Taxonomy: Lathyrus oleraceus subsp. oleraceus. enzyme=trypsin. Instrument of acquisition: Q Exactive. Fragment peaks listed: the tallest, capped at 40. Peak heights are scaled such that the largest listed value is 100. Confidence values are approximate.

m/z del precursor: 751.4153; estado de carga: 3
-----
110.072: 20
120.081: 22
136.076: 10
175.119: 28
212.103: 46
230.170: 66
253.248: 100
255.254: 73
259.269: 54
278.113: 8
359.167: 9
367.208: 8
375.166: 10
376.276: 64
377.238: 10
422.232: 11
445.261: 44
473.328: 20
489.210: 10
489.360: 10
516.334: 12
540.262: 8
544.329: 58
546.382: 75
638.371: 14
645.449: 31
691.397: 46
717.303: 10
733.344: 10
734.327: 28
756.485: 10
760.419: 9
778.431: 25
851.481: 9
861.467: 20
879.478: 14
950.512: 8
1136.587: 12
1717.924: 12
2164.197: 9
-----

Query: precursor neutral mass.
The m/z less the proton mass (1.00728), all multiplied by 3, is 2251.224 Da.

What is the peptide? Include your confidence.
[+229.1629]-SQVFSTAADNQTQVGIK[+229.1629] 0.99

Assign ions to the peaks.
376.276 → y1
489.360 → y2
546.382 → y3
645.449 → y4
445.261 → b2
544.329 → b3
691.397 → b4
778.431 → b5
879.478 → b6
950.512 → b7
1136.587 → b9
756.485 → y5-NH3
760.419 → b5-H2O
861.467 → b6-H2O
516.334 → a3
851.481 → a6
120.081 → immonium F
230.170 → tag ion

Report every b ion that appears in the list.
b2, b3, b4, b5, b6, b7 and b9.